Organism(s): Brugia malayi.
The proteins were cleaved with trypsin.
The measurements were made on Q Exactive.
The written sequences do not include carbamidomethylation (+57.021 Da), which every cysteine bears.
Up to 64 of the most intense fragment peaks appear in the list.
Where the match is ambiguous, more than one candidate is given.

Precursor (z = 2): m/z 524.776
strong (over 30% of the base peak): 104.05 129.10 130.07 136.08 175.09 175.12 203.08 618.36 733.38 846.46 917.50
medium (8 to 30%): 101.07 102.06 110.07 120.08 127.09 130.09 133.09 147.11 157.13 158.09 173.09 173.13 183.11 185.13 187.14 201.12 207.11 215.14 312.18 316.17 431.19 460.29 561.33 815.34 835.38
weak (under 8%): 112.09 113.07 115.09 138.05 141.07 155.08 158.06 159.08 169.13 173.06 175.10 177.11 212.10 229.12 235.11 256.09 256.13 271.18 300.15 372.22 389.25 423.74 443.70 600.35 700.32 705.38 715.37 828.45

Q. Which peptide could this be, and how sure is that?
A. MALDGTATLR
Estimated confidence: 0.99

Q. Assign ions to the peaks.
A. 104.05 Imm-M | 112.09 Imm-R-NH3 | 141.07 int. GT-H2O | 155.08 int. TA-H2O | 157.13 int. AL-CO | 158.09 y1-NH3+ | 159.08 int. GT | 173.06 int. DG | 173.09 int. TA | 175.09 a2+ | 175.12 y1+ | 185.13 int. AL | 187.14 int. TL-CO | 201.12 int. LD-CO | 203.08 b2+ | 215.14 int. TL | 229.12 int. LD | 271.18 y2-NH3+ | 300.15 int. ALD | 316.17 b3+ | 372.22 y3-NH3+ | 389.25 y3+ | 423.74 y8++ | 431.19 b4+ | 460.29 y4+ | 561.33 y5+ | 600.35 y6-H2O+ | 618.36 y6+ | 715.37 y7-H2O+ | 733.38 y7+ | 828.45 y8-H2O+ | 846.46 y8+ | 917.50 y9+

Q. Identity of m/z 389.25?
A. The m/z 389.25 peak is y3+, meaning the last 3 residues (TLR), charge 1+.